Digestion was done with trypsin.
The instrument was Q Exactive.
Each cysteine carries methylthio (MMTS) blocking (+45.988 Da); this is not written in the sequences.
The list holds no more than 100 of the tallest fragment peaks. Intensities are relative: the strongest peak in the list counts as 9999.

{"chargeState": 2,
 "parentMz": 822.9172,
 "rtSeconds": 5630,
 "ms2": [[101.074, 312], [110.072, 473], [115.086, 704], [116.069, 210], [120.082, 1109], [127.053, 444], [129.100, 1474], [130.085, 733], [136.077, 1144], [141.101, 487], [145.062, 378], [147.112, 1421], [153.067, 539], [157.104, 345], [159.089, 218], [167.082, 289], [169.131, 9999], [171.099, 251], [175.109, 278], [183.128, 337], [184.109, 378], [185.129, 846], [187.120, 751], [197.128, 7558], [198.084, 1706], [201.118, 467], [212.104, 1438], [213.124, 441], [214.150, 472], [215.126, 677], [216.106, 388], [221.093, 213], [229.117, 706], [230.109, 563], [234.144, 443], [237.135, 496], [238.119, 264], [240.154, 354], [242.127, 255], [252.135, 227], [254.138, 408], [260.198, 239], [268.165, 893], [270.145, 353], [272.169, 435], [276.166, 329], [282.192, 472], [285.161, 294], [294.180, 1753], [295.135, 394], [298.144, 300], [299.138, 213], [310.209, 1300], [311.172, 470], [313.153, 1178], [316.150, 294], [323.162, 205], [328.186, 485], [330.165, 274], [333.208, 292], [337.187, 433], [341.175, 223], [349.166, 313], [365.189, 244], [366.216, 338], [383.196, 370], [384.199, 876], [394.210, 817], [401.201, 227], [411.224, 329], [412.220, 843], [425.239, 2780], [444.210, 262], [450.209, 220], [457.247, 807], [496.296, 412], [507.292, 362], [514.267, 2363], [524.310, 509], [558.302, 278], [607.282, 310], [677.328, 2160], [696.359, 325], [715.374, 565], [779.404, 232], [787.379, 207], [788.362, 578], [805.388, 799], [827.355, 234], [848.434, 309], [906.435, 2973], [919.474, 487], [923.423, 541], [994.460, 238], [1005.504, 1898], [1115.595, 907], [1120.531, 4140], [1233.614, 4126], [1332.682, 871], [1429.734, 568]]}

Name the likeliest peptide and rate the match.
{"GSAPVIDVTQYGYFK": 0.99}

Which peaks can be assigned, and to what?
120.082 imm. F
127.053 b(2)-H2O
130.085 y(1)-NH3
136.077 imm. Y
145.062 b(2)
147.112 y(1)
198.084 b(3)-H2O
268.165 int(APV)
294.180 y(2)
295.135 b(4)-H2O
313.153 b(4)
316.150 int(DVT)
328.186 int(VID)
394.210 b(5)-H2O
412.220 b(5)
425.239 int(PVID)
444.210 int(DVTQ)
457.247 y(3)
507.292 b(6)-H2O
514.267 y(4)
524.310 int(PVIDV)
677.328 y(5)
715.374 y(12)²⁺
788.362 y(6)-NH3
805.388 y(6)
906.435 y(7)
1005.504 y(8)
1120.531 y(9)
1233.614 y(10)
1332.682 y(11)
1429.734 y(12)